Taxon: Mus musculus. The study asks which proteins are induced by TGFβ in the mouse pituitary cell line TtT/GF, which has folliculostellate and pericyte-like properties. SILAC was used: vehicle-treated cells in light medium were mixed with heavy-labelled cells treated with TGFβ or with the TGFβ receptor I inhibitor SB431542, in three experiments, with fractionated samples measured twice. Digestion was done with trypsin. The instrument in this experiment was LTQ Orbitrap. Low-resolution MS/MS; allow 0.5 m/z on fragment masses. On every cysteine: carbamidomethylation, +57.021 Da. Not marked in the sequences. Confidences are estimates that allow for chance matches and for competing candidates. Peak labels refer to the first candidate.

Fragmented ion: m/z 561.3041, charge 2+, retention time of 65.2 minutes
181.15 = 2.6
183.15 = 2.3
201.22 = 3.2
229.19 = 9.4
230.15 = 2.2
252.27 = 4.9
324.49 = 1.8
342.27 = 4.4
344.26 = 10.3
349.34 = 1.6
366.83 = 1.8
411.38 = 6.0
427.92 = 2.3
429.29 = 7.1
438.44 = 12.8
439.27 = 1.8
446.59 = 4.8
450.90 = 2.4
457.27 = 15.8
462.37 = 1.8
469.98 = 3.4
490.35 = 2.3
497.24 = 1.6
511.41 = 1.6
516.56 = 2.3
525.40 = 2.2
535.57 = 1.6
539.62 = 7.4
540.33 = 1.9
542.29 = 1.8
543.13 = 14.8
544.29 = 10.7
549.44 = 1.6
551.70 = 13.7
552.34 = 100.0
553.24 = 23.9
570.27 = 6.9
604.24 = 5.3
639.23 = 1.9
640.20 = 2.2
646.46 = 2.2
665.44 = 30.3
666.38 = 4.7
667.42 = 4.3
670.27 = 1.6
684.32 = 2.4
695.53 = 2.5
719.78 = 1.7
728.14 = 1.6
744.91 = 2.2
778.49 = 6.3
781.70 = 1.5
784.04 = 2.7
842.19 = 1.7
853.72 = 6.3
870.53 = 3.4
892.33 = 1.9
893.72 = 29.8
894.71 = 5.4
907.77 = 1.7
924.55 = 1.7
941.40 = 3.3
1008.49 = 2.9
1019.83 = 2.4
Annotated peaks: 181.15 is y1 | 252.27 is y2 | 665.44 is y5 | 778.49 is y6 | 893.72 is y7 | 1008.49 is y8 | 229.19 is b2 | 344.26 is b3 | 457.27 is b4 | 570.27 is b5 | 684.32 is b6 | 870.53 is b7 | 941.40 is b8 | 201.22 is a2 | 429.29 is a4 | 438.44 is y3 or y7-H2O 2+ | 894.71 is y7 isotope
Peptide call: LDDLINWAR(+6)
ID confidence: high, 99%
Elemental formula: C44[13C]6H78N14O15; Theoretical neutral mass: 1120.5972 Da; Error: -3.2 ppm; Intensity explained: 36%; Bonds covered: 8 of 8; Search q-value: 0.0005; Protein match: NADH dehydrogenase [ubiquinone] iron-sulfur protein 7, mitochondrial (Ndufs7, Q9DC70); Species: Mus musculus; Neutral mass: 1120.594 Da